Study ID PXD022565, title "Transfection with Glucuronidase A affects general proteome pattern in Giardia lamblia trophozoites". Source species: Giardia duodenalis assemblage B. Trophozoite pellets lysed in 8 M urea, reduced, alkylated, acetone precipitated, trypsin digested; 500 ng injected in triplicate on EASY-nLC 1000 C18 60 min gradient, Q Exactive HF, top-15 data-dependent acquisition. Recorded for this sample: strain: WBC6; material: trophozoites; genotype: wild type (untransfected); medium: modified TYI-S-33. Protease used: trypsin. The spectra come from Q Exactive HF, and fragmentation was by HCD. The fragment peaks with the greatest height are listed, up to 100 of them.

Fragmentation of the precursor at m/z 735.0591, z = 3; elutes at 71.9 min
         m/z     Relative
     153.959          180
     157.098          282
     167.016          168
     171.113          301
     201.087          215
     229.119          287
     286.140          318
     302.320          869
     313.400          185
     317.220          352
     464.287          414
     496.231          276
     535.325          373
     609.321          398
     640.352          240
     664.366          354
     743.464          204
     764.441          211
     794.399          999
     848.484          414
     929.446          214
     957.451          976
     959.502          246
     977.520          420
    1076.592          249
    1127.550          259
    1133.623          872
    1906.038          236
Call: HC[Carbamidomethyl]VVIGAGYIGVELAEAFGLK (confidence 99%)
PTMs: carbamidomethylation on C2 | Calculated monoisotopic mass: 2202.1507 Da | Precursor mass error: +2.2 ppm | Precursor neutral mass: 2202.155 Da | Order not fixed by the main ion series: H1-C2, G6-G8, L14-A15, G19-K21
Fragment annotation: b8 = 794.399; b9 = 957.451; y11 = 1133.623; y9 = 977.520; y4 = 464.287; y8 = 848.484; b5 = 609.321; y5 = 535.325; y6 = 664.366; y3 = 317.220; int. GVE = 286.140; int. IG = 171.113; int. VE = 229.119; int. GV = 157.098; b4 = 496.231; b11 = 1127.550; y10 = 1076.592; y9-H2O = 959.502; y19 = 1906.038; int. AE = 201.087